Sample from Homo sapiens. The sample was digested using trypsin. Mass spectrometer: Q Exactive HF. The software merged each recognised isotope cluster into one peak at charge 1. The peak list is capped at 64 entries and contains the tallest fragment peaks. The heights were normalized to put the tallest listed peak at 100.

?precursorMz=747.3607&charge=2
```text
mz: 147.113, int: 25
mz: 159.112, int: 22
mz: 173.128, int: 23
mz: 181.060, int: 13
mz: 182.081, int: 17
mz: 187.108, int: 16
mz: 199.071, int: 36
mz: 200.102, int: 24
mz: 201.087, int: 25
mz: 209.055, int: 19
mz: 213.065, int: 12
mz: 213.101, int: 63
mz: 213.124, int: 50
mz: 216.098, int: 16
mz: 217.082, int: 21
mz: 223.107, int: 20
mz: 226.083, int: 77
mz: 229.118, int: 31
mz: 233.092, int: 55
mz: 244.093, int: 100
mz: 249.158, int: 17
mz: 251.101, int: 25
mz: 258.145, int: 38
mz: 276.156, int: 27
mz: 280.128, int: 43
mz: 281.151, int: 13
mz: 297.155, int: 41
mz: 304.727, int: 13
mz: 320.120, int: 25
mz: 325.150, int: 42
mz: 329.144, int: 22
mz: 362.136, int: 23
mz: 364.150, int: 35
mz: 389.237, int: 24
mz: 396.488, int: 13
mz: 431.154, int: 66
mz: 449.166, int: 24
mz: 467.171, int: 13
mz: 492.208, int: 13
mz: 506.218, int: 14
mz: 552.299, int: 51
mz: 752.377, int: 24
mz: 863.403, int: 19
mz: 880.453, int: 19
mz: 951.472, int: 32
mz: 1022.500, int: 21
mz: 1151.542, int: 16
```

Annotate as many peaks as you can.
147.113 y1 +K, 276.156 y2 +E, 389.237 y3 +I, 552.299 y4 +Y, 752.377 y6 +AE, 880.453 y7 +Q, 951.472 y8 +A, 1022.500 y9 +A, 1151.542 y10 +E, 244.093 b2 +EN, 258.145 y2-H2O, 863.403 y7-NH3, 226.083 b2-H2O, 325.150 b3-H2O, 216.098 a2, 329.144 int(QAE), 364.150 int(AEY), 492.208 int(QAEY)

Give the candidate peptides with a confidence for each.
ENVEAAQAEYIEK
Confidence: 99%

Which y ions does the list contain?
y1, y2, y3, y4, y6, y7, y8, y9 and y10.